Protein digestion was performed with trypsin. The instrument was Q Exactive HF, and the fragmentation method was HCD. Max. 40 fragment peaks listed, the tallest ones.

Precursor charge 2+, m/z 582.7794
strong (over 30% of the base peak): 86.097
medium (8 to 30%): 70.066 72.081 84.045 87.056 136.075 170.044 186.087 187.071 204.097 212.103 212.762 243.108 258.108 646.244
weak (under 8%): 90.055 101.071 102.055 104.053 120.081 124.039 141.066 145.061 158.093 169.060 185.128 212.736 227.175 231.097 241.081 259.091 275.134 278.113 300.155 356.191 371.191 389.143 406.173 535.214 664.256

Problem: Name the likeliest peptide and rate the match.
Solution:
* EEYNQLLANA | 99%

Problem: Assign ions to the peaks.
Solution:
| m/z | ion |
|---|---|
| 86.097 | immonium L/I |
| 204.097 | y(2) |
| 87.056 | immonium N |
| 187.071 | y(2)-NH3 |
| 186.087 | y(2)-H2O |
| 136.075 | immonium Y |
| 646.244 | b(5)-H2O |
| 84.045 | immonium E-H2O |
| 243.108 | NQ internal |
| 258.108 | y(3)-NH3 |
| 278.113 | YN internal |
| 259.091 | b(2) |
| 185.128 | LA internal |
| 406.173 | YNQ internal |
| 275.134 | y(3) |
| 90.055 | y(1) |
| 231.097 | a(2) |
| 356.191 | NQL internal |
| 241.081 | b(2)-H2O |
| 664.256 | b(5) |
| 227.175 | LL internal |
| 101.071 | immonium Q |
| 371.191 | y(4)-NH3 |
| 535.214 | EYNQ internal |
| 102.055 | a(1) |

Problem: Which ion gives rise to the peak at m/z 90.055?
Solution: At m/z 90.055: y(1), corresponding to the last residue (A), charge 1+.

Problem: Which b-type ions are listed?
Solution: b2 and b5.

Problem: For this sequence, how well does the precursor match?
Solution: Calculated m/z: 582.7802; error: -1.4 ppm.

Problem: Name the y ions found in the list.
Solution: y1, y2 and y3.